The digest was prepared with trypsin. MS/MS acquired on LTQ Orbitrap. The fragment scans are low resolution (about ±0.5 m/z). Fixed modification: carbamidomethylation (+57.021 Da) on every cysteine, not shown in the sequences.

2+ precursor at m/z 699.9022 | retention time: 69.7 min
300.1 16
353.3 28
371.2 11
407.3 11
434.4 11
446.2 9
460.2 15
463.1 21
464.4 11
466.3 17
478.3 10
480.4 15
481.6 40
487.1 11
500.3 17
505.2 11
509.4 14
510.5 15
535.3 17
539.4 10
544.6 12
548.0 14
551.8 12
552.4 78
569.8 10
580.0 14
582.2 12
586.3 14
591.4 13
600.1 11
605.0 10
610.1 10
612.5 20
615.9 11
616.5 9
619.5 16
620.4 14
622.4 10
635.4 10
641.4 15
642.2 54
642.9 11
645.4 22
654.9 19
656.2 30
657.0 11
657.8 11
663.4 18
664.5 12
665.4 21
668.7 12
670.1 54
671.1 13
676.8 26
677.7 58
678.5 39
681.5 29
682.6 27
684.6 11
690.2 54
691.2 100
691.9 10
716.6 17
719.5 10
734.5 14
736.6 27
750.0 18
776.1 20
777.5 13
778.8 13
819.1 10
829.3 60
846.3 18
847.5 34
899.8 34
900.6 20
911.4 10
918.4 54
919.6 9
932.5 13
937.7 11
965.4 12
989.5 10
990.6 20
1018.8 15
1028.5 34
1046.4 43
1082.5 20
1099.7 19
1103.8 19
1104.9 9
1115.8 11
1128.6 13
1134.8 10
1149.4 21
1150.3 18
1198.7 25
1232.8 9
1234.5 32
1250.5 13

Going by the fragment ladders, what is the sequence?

The neutral mass of the precursor (m/z 699.9022, 2+) is 1397.790 Da.

y series, read from the C-terminus, beginning at water plus a proton (19.018):
y(n) 481.6: +462.6 = residues left unassigned
y(n) 552.4: +70.8 = A
y(n) 665.4: +113.0 = L/I
y(n) 736.6: +71.2 = A
y(n) 899.8: +163.2 = Y
y(n) 1028.5: +128.7 = E
y(n) 1099.7: +71.2 = A
y(n) 1198.7: +99.0 = V
Step from the last y ion to MH+: 200.1 = a gap that may be A + E, or L/I + S, or T + V (this step gives no order)

For the b series, read from the N-terminus and start from a proton (1.007):
b(n) 300.1: +299.1 = a gap that may be L/I + W (this step gives no order)
b(n) 371.2: +71.1 = A
b(n) 500.3: +129.1 = E
b(n) 663.4: +163.1 = Y
b(n) 734.5: +71.1 = A
b(n) 847.5: +113.0 = L/I
b(n) 918.4: +70.9 = A
b(n) 1046.4: +128.0 = K/Q
End of the b ladder to MH+ - H2O: 334.4 = residues left unassigned

Reading, N- to C-terminus: [200.1]VAEYALA(K/Q)[334.4] (unresolved stretches are given as masses). L = Leu or Ile.

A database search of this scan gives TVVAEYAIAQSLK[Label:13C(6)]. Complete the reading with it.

- TV: calculated 200.116, observed 200.1
- SLK[Label:13C(6)]: calculated 334.231, observed 334.4
Total: 1397.786 Da calculated, 1397.790 Da from the precursor.

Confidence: 0.99
Interpreted peaks: 691.2 p-H2O 2+; 552.4 y5; 918.4 b9; 1046.4 b10; 481.6 y4; 1028.5 y9; 847.5 b8; 899.8 y8; 353.3 y3 or b4-H2O; 736.6 y7; 1198.7 y11; 645.4 b6-H2O; 665.4 y6; 900.6 y8 isotope; 1099.7 y10; 663.4 b6; 500.3 b5; 300.1 b3; 734.5 b7; 600.1 y11 2+; 371.2 b4; 919.6 b9 isotope